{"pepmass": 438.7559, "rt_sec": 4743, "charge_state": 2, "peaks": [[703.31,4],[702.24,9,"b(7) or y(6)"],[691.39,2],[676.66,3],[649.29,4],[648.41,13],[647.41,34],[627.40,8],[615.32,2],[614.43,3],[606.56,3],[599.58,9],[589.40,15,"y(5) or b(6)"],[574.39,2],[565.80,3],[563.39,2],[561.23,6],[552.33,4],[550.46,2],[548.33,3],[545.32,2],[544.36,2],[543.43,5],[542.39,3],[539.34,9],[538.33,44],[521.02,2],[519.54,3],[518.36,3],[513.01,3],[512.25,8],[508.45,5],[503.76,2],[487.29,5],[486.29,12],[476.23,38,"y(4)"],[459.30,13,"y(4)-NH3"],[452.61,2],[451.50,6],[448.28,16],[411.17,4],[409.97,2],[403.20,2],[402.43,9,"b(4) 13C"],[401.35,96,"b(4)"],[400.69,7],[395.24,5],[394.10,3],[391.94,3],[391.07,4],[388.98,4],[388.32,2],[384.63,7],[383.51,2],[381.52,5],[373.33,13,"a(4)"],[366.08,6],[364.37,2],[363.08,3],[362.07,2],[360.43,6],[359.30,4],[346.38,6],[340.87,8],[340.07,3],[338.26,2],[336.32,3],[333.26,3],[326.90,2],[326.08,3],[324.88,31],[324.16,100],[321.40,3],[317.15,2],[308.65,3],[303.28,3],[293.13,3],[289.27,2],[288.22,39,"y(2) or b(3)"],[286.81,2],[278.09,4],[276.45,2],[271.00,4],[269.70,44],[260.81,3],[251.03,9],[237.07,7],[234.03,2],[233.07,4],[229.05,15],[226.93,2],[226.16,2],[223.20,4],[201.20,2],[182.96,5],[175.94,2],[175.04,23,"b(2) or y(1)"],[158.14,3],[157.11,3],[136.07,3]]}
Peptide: SSLLTSLR (50%)
Precursor neutral mass: 875.497 Da

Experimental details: Source organism: Homo sapiens. Mem-PER membrane protein extraction; S1-Fc pulldown on Dynabeads protein G with a pre-clearing bead control; SDS elution; S-Trap tryptic digestion; nanoLC C18 260 min gradient, LTQ Orbitrap XL, DDA top10 CID. Proteins were cut into peptides with trypsin. Fragmentation = CID. The fragment scans are low resolution (about ±0.5 m/z).